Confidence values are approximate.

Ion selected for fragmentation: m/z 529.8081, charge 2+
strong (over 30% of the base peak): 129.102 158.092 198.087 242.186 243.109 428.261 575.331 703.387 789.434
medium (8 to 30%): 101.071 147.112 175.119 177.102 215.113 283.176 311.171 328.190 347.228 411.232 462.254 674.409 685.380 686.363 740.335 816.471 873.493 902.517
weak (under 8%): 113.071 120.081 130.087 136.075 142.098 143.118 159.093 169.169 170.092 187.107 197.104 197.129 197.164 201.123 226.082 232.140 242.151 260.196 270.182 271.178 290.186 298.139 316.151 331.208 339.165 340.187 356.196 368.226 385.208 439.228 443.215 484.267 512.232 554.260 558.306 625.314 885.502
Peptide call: [+57.0215]-VLDVLDSIK [good, 85%]; none of these [speculative, 15%]
Molecular formula: C47H83N11O16
Cleavages seen: 7 of 8
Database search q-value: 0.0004
Organism: Equus caballus
Precursor neutral mass: 1057.602 Da
Residues whose order the peaks leave open: V4-L5
Assignments: a1 at 129.102 | y1-NH3 at 130.087 | y1 at 147.112 | a2 at 242.186 | y2 at 260.196 | b2 at 270.182 | internal-LDS-H2O at 298.139 | internal-LDS at 316.151 | y3 at 347.228 | b3 at 385.208 | internal-DVLD at 443.215 | y4 at 462.254 | y6 at 674.409 | y7 at 789.434 | y8 at 902.517

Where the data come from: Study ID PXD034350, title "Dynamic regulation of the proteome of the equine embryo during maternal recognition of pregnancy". This one is from Equus caballus. Experimental condition: material: embryo (conceptus). Digestion protease: trypsin. Peptides were fragmented with HCD and the spectra were recorded on Q Exactive HF.